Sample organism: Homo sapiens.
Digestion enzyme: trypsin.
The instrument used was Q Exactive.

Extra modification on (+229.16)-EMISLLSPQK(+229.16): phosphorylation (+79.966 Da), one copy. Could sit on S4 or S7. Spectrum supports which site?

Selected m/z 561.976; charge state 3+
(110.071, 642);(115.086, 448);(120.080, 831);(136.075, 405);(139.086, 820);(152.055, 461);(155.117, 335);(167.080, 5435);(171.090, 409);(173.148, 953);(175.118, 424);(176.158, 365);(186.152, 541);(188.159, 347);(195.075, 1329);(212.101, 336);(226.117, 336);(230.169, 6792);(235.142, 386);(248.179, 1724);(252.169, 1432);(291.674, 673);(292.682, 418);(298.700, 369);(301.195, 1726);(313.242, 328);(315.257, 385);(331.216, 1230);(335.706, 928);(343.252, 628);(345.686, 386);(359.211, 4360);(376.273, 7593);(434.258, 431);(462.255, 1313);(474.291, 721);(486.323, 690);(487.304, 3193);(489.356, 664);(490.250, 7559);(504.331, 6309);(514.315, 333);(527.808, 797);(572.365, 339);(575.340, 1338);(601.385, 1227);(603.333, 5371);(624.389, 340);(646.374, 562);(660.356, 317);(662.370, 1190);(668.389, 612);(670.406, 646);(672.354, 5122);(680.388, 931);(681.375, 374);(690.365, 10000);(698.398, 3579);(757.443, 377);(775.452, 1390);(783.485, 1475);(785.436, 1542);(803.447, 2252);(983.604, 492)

The modified site is S7, giving (+229.16)-EMISLLS(+79.97)PQK(+229.16). Ion evidence (b4 at 690.365 and b5 at 803.447) fits S7, not S4.

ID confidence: 0.99
Annotation:
y1	376.273
y2	504.331
y3	601.385
y3++	301.195
b1	359.211
b2	490.250
b3	603.333
b4	690.365
b5	803.447
y2-H2O	486.323
y2-NH3	487.304
y3-NH3++	292.682
y4-H3PO4	670.406
y4-H3PO4++	335.706
y5-H3PO4	783.485
y7-H3PO4	983.604
b4-H2O	672.354
b5-H2O	785.436
a1	331.216
a2	462.255
a3	575.340
a4	662.370
a5	775.452
internal-PQ	226.117
cleaved tag	230.169